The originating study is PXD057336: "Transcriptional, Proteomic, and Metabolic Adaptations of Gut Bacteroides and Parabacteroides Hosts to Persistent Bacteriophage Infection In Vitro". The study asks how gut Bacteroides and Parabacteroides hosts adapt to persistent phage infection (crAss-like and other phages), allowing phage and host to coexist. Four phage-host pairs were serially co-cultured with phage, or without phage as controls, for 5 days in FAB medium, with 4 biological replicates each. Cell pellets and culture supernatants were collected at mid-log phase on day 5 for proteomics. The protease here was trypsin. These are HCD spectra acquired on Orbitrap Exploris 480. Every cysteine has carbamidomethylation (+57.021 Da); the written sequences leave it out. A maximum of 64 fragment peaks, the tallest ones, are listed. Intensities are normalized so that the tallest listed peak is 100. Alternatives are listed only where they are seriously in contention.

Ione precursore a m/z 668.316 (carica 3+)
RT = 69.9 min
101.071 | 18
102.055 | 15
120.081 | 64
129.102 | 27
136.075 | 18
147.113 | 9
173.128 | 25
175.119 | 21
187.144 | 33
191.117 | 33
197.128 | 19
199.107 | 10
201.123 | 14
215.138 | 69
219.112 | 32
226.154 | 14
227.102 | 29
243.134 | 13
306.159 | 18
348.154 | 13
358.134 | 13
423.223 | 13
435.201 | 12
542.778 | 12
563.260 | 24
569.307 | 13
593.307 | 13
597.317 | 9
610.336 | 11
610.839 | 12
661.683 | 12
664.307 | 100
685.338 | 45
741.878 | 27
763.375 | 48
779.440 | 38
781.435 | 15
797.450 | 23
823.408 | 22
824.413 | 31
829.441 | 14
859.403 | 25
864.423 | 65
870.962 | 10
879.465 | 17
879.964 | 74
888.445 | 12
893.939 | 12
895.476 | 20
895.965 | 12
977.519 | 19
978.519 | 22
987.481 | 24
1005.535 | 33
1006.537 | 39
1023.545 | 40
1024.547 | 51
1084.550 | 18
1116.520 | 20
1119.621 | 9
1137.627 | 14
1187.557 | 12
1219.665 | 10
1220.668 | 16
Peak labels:
ion	m/z
y1	175.119
y7	859.403
y9	1084.550
y9^2	542.778
y12^2	685.338
y13^2	741.878
y14^2	823.408
b3	358.134
imm(Q)	101.071
imm(Y)	136.075
Proposed sequence: DNQYIGPMPKPTDAWNR - highly likely
PTMs: none
Elemental formula: C88H131N25O27S
Monoisotopic mass: 2001.9367 Da
Explained intensity: 14%
Bond coverage: 6 of 16
Measured neutral mass: 2001.926 Da
Likely interfering peptide: ELTSRPLPEITVTQEMR, 3+, precursor 667.35. Ions: b2 243.134, y2 306.159, y3 435.201, y4 563.260, y5 664.307, y6 763.375, b7 797.450, y7 864.423, b9 1023.545